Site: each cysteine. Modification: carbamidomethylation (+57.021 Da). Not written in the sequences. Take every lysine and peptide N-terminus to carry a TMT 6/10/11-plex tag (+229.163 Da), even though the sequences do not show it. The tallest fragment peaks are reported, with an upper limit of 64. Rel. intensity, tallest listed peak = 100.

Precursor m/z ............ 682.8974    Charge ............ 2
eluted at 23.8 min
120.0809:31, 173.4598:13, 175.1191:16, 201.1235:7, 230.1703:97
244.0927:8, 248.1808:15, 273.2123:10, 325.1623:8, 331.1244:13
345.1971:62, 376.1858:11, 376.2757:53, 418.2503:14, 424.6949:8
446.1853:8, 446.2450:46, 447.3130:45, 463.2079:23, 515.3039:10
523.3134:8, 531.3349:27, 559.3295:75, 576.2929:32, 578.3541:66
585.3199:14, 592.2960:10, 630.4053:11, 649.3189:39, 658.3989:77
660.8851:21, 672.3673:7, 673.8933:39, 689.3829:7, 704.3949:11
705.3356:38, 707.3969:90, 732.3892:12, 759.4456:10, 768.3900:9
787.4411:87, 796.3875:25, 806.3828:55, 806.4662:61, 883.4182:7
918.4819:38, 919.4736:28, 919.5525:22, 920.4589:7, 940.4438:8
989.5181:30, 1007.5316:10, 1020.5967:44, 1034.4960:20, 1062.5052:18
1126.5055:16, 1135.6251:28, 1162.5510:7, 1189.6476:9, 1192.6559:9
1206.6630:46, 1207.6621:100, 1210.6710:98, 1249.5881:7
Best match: DTLVEMAK
Confidence: 0.99
Lower-ranked matches: none close
Mods: only the fixed ones
Molecular formula: C54[13C]8H107N11[15N]2O18S
Calculated monoisotopic mass: 1363.7787 Da
Share of listed intensity explained: 53%
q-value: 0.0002
Protein match: Tektin-like protein 1 (TEKTL1, Q8IYK2)
Protein positions: 309-316
Protein's organism: Homo sapiens
Order not fixed by the main ion series: none
Interpreted peaks: {"376.2757": "y1 +K", "447.3130": "y2 +A", "578.3541": "y3 +M", "707.3969": "y4 +E", "806.4662": "y5 +V", "919.5525": "y6 +L", "1020.5967": "y7 +T", "345.1971": "b1 +D", "446.2450": "b2 +T", "559.3295": "b3 +L", "658.3989": "b4 +V", "787.4411": "b5 +E", "918.4819": "b6 +M", "989.5181": "b7 +A", "689.3829": "y4-H2O", "418.2503": "a2", "531.3349": "a3", "630.4053": "a4", "759.4456": "a5", "673.8933": "p-H2O++", "230.1703": "intact tag"}

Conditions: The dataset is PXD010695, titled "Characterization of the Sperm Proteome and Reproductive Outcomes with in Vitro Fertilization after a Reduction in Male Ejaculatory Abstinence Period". Organism of origin: Homo sapiens. Sample conditions: material: sperm from semen; clinical group: normal. Cleaved with trypsin. Run on Orbitrap Fusion, fragmented with HCD.